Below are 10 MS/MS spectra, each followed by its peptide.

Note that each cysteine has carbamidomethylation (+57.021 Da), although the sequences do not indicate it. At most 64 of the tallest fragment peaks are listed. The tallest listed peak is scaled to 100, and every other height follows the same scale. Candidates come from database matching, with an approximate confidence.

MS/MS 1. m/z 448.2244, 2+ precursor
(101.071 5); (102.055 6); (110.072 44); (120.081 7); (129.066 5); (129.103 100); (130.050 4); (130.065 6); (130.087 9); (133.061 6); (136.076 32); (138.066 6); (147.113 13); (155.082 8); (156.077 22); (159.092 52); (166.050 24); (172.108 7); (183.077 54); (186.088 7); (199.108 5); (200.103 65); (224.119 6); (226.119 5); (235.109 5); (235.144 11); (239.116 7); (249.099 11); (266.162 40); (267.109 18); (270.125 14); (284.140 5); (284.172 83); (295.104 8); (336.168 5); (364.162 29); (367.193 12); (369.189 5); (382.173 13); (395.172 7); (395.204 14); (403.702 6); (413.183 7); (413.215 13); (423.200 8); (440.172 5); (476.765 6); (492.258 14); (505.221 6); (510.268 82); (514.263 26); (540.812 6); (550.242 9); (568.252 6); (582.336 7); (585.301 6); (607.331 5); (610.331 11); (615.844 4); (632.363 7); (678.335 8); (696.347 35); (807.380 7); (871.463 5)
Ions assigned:
| m/z | ion |
|---|---|
| 101.07 | immonium Q |
| 102.06 | immonium E |
| 110.07 | immonium H |
| 129.10 | y1-18 |
| 130.09 | y1-17 |
| 147.11 | y1 |
| 159.09 | immonium W |
| 172.11 | a2 |
| 183.08 | b2-17 |
| 200.10 | b2 |
| 239.12 | internal-EH-28 |
| 249.10 | internal-EH-18 |
| 266.16 | y2-18 |
| 267.11 | internal-EH |
| 284.14 | internal-WP |
| 284.17 | y2 |
| 364.16 | internal-PEH |
| 395.17 | internal-WPE-18 |
| 395.20 | y3-18 |
| 403.70 | y6-18^2 |
| 413.18 | internal-WPE |
| 413.22 | y3 |
| 492.26 | y4-18 |
| 510.27 | y4 |
| 550.24 | internal-WPEH |
| 678.34 | y5-18 |
| 696.35 | y5 |
| 807.38 | y6-17 |
Putative IDs:
- AQWPEHK - 0.99
Mods: none
Monoisotopic mass: 894.4348 Da
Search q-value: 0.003
Specificity: one end was not made by the enzyme

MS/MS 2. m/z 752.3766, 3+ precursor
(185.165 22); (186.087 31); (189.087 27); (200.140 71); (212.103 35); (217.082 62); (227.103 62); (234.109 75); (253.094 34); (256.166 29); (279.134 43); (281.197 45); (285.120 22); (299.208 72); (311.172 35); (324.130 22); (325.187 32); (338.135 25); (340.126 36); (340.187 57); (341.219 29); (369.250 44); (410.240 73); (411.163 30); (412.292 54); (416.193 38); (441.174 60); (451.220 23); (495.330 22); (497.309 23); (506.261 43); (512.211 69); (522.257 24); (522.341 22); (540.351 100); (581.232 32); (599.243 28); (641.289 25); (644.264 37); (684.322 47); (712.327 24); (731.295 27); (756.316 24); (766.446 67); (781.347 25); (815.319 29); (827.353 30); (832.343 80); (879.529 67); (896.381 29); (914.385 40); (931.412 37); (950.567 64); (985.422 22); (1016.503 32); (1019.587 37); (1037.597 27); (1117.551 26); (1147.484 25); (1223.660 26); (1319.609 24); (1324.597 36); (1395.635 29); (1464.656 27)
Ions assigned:
| m/z | ion |
|---|---|
| 189.09 | internal-TS |
| 200.14 | b2 |
| 217.08 | y2-17 |
| 227.10 | internal-PE |
| 234.11 | y2 |
| 253.09 | internal-HD |
| 281.20 | b3-18 |
| 299.21 | b3 |
| 324.13 | internal-HDA |
| 340.13 | internal-SHD |
| 340.19 | internal-PEL |
| 341.22 | internal-VIQ |
| 411.16 | internal-SHDA |
| 412.29 | b4 |
| 441.17 | internal-TSHD |
| 522.34 | b5-18 |
| 540.35 | b5 |
| 644.26 | y6 |
| 731.30 | y7 |
| 766.45 | b7 |
| 815.32 | y8-17 |
| 832.34 | y8 |
| 879.53 | b8 |
| 914.39 | y9-17 |
| 931.41 | y9 |
| 950.57 | b9 |
| 1019.59 | b10-18 |
| 1037.60 | b10 |
| 1147.48 | y11 |
| 1223.66 | b12 |
Putative IDs:
- AKVIQPELASADTVTSHDASTN - 0.99
Mods: none
Monoisotopic mass: 2254.1077 Da
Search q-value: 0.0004
Specificity: one end was not made by the enzyme

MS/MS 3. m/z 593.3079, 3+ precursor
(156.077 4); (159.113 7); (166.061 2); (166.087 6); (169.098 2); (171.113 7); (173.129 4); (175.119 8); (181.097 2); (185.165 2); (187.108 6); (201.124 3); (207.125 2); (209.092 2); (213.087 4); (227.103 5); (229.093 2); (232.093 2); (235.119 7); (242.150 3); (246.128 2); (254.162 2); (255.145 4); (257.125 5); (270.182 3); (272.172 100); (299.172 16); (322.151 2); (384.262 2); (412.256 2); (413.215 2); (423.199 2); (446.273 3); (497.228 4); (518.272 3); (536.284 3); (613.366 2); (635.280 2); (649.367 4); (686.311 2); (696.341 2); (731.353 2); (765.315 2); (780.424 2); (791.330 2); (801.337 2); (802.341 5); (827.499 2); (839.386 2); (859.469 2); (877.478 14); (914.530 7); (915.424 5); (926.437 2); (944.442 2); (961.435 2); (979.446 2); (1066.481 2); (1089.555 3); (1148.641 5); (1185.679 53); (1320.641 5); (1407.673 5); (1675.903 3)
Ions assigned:
| m/z | ion |
|---|---|
| 159.11 | a2 |
| 169.10 | b2-18 |
| 175.12 | y1 |
| 187.11 | b2 |
| 232.09 | internal-SSG |
| 254.16 | y2-18 |
| 255.15 | y2-17 |
| 272.17 | y2 |
| 322.15 | internal-PHS |
| 423.20 | internal-PHST |
| 536.28 | internal-PHSTI |
| 613.37 | y5 |
| 635.28 | internal-PDPHST |
| 649.37 | internal-PHSTII |
| 827.50 | y7 |
| 914.53 | y8 |
| 1148.64 | y10 |
Putative IDs:
- VSSGSPDPHSTIIIDPR - 0.90
Mods: none
Monoisotopic mass: 1776.9006 Da
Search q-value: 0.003
Specificity: one end was not made by the enzyme

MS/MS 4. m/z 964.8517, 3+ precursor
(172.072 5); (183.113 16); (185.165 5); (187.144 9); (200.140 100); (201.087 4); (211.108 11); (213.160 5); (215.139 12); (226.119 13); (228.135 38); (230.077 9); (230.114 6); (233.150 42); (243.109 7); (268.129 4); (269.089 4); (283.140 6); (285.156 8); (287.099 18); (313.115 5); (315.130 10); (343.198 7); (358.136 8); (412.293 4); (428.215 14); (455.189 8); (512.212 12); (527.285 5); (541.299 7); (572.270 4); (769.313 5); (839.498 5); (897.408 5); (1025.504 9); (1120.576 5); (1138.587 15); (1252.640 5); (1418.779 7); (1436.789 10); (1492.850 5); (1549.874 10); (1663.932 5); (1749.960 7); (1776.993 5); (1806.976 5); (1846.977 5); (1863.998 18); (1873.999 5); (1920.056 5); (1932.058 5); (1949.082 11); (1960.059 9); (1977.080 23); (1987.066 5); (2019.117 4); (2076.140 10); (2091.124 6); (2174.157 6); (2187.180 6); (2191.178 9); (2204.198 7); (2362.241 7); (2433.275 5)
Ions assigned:
| m/z | ion |
|---|---|
| 172.07 | internal-NG |
| 185.17 | internal-LV-28 |
| 200.14 | a2 |
| 201.09 | internal-AE |
| 211.11 | b2-17 |
| 213.16 | internal-LV |
| 215.14 | y2-18 |
| 226.12 | internal-PQ |
| 228.14 | b2 |
| 230.08 | internal-ND |
| 230.11 | internal-GAT |
| 233.15 | y2 |
| 243.11 | internal-QN |
| 268.13 | b3-17 |
| 283.14 | internal-GPQ |
| 285.16 | b3 |
| 287.10 | internal-DNG |
| 315.13 | internal-AEN |
| 343.20 | y4-18 |
| 358.14 | internal-QND |
| 412.29 | internal-IGKI |
| 428.22 | internal-IAEN |
| 455.19 | internal-PQND |
| 572.27 | y6-18 |
| 1252.64 | b11 |
| 1776.99 | b16 |
| 1949.08 | a18 |
| 1960.06 | b18-17 |
| 1977.08 | b18 |
| 2091.12 | b19 |
| 2187.18 | b20-17 |
| 2204.20 | b20 |
Putative IDs:
- NIGPQNDQEKKIGKIIAENLVDNGATL - 0.90
Mods: none
Monoisotopic mass: 2891.5352 Da
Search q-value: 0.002
Specificity: one end was not made by the enzyme

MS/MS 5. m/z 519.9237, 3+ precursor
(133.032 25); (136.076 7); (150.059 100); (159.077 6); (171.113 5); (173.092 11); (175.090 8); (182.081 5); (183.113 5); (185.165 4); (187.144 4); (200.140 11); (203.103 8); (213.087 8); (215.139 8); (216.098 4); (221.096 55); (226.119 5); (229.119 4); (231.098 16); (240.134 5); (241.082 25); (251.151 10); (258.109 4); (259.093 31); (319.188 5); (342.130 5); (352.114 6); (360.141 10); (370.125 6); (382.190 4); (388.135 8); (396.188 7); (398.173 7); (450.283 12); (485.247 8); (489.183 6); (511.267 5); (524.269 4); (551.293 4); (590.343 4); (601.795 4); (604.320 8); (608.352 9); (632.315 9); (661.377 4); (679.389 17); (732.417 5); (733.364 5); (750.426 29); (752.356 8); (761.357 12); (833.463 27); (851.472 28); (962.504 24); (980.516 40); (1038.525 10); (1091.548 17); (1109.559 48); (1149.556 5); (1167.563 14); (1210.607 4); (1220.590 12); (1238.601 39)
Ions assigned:
| m/z | ion |
|---|---|
| 221.10 | y2 |
| 450.28 | b4 |
| 590.34 | b6-18 |
| 608.35 | b6 |
| 661.38 | b7-18 |
| 679.39 | b7 |
| 1038.53 | b10 |
| 1149.56 | b11-18 |
| 1167.56 | b11 |
Putative IDs:
- KHLASAATEEEVAMA - 0.90
Mods: none
Monoisotopic mass: 1556.7505 Da
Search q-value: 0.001
Specificity: one end was not made by the enzyme

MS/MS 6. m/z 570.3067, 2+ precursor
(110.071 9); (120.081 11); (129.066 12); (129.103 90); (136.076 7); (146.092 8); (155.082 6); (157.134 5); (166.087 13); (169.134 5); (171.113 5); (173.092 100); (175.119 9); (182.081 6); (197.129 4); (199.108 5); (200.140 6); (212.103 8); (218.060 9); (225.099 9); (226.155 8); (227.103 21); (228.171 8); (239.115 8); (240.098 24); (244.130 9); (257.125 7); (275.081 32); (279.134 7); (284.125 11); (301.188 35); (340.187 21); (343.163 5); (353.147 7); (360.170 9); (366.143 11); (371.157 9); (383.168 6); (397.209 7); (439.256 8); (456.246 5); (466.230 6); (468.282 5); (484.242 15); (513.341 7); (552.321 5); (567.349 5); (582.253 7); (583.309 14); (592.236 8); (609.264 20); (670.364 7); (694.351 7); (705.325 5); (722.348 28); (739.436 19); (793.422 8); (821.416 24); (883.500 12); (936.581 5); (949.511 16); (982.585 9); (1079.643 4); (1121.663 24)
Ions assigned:
| m/z | ion |
|---|---|
| 155.08 | y2-18 |
| 173.09 | y2 |
| 239.12 | b2-18 |
| 240.10 | b2-17 |
| 257.13 | b2 |
| 284.13 | internal-GPE |
| 301.19 | y3 |
| 340.19 | internal-PEL |
| 371.16 | internal-SGPE |
| 383.17 | b4-18 |
| 397.21 | internal-GPEL |
| 439.26 | internal-PELV |
| 513.34 | y5 |
| 567.35 | internal-PELVK |
| 609.26 | b6-18 |
| 722.35 | b7-18 |
| 739.44 | y7 |
| 821.42 | b8-18 |
| 949.51 | b9-18 |
Putative IDs:
- QQSGPELVKPG - 0.99
Mods: none
Monoisotopic mass: 1138.5982 Da
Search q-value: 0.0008
Specificity: one end was not made by the enzyme

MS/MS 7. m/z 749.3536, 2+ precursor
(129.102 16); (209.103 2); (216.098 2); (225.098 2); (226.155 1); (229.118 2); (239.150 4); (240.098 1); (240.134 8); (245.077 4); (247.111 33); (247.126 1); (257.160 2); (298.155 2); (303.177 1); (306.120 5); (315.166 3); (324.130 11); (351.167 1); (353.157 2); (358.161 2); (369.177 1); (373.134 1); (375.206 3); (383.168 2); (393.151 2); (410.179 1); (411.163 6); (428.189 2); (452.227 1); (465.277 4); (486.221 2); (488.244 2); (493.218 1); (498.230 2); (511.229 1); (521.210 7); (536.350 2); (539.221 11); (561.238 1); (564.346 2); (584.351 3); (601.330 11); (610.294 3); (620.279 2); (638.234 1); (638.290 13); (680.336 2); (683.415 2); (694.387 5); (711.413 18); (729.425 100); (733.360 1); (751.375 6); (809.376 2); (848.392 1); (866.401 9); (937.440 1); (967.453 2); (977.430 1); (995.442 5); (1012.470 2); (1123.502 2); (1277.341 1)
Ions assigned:
| m/z | ion |
|---|---|
| 247.11 | y2 |
| 306.12 | b3-18 |
| 315.17 | internal-SQV |
| 324.13 | b3 |
| 353.16 | internal-HSQ |
| 358.16 | internal-LDE |
| 373.13 | internal-DEQ |
| 375.21 | y3 |
| 383.17 | a4 |
| 393.15 | b4-18 |
| 411.16 | b4 |
| 452.23 | internal-HSQV |
| 486.22 | internal-LDEQ |
| 498.23 | b9^2 |
| 511.23 | a5 |
| 521.21 | b5-18 |
| 539.22 | b5 |
| 610.29 | a6 |
| 620.28 | b6-18 |
| 638.29 | b6 |
| 733.36 | b7-18 |
| 751.38 | b7 |
| 848.39 | b8-18 |
| 866.40 | b8 |
| 967.45 | a9 |
| 977.43 | b9-18 |
| 995.44 | b9 |
| 1123.50 | b10 |
Putative IDs:
- DAHSQVLDEQKPM - 0.99
Mods: none
Monoisotopic mass: 1496.6929 Da
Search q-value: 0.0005
Specificity: one end was not made by the enzyme

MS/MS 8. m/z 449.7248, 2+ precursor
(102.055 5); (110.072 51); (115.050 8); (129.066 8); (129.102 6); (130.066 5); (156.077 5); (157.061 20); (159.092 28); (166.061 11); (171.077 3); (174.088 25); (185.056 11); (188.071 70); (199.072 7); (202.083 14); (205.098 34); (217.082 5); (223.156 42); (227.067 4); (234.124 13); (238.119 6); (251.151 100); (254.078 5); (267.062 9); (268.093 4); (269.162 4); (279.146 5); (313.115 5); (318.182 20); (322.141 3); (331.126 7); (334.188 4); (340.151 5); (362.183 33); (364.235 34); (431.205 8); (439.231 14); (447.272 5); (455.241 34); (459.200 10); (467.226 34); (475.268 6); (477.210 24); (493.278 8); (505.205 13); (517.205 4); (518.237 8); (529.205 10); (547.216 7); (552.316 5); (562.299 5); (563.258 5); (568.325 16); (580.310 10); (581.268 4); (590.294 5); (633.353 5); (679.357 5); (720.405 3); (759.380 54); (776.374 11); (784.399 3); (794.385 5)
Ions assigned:
| m/z | ion |
|---|---|
| 102.06 | immonium E |
| 110.07 | immonium H |
| 159.09 | immonium W |
| 174.09 | a2 |
| 185.06 | b2-17 |
| 202.08 | b2 |
| 205.10 | y1 |
| 313.12 | b3-18 |
| 318.18 | y2 |
| 331.13 | b3 |
| 364.24 | internal-IHI |
| 455.24 | y3 |
| 467.23 | internal-SEIH |
| 493.28 | internal-EIHI |
| 563.26 | b5-18 |
| 568.33 | y4 |
| 581.27 | b5 |
| 679.36 | y5-18 |
| 784.40 | y6 |
Putative IDs:
- NSEIHIW - 0.99
Mods: none
Monoisotopic mass: 897.4345 Da
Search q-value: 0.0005
Specificity: one end was not made by the enzyme

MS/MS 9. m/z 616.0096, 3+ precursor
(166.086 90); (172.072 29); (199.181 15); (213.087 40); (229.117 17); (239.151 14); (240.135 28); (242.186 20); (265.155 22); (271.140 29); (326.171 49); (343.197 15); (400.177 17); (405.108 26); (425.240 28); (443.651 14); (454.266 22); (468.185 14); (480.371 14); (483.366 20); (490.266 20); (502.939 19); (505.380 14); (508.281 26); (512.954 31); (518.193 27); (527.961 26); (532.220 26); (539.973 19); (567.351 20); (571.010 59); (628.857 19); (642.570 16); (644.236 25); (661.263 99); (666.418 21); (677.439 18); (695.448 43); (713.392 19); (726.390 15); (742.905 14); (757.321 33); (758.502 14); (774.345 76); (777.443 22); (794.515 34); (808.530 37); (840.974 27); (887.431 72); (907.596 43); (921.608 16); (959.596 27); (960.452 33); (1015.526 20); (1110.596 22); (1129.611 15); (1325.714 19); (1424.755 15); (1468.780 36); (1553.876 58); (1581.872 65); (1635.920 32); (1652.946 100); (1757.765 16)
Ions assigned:
| m/z | ion |
|---|---|
| 166.09 | y1 |
| 239.15 | b2-18 |
| 240.14 | b2-17 |
| 265.16 | y2 |
| 326.17 | internal-PDL |
| 405.11 | internal-CDE |
| 425.24 | internal-PDLV |
| 454.27 | internal-LKPD |
| 483.37 | internal-IKLK |
| 518.19 | internal-CDEI |
| 532.22 | b4 |
| 628.86 | b10^2 |
| 644.24 | b5-17 |
| 661.26 | b5 |
| 726.39 | b12-17^2 |
| 757.32 | b6-17 |
| 774.35 | b6 |
| 840.97 | b14^2 |
| 887.43 | b7 |
| 959.60 | y8 |
| 1015.53 | b8 |
| 1110.60 | b9-18 |
| 1468.78 | b12 |
| 1553.88 | a13 |
| 1581.87 | b13 |
Putative IDs:
- KQCDEIIKLKPDLVF - 0.99
Mods: only the fixed ones
Monoisotopic mass: 1845.0070 Da
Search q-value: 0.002
Specificity: one end was not made by the enzyme

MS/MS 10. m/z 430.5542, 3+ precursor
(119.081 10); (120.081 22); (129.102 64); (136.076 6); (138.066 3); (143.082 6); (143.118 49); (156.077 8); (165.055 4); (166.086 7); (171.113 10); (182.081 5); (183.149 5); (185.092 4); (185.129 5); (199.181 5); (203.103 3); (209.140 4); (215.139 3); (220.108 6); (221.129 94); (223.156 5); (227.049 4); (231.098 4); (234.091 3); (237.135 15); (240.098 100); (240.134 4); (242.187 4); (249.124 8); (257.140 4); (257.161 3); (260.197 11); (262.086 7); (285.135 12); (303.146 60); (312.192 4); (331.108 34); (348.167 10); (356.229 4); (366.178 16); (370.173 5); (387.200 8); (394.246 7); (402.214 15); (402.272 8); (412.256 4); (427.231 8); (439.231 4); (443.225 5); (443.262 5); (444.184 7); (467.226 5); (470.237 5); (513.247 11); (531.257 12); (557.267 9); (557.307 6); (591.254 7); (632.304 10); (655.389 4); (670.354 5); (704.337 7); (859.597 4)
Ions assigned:
| m/z | ion |
|---|---|
| 120.08 | immonium F |
| 143.12 | a2 |
| 166.09 | y1 |
| 171.11 | b2 |
| 285.14 | y2-18 |
| 303.15 | y2 |
| 348.17 | internal-EVH-18 |
| 356.23 | b4 |
| 366.18 | internal-EVH |
| 387.20 | internal-KGSN |
| 402.21 | y3 |
| 443.26 | b5 |
| 467.23 | internal-TEVH |
| 513.25 | y4-18 |
| 531.26 | y4 |
| 557.31 | b6 |
| 632.30 | y5 |
Putative IDs:
- GIKGSNTTEVHF - 0.99
Mods: none
Monoisotopic mass: 1288.6412 Da
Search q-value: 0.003
Specificity: one end was not made by the enzyme

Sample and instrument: Taxonomy: Caenorhabditis elegans. The study asks whether the disordered C-terminal domain of the synaptonemal complex protein SYP-4 carries phosphorylation sites that regulate meiotic crossovers in C. elegans. HA-tagged SYP-4 was immunoprecipitated from meiotic nuclei of synchronised young adults (three biological replicates; two trypsin-digested, one chymotrypsin-digested) and analysed for phosphosites. There are no treatment or genotype comparisons. Cleaved with chymotrypsin.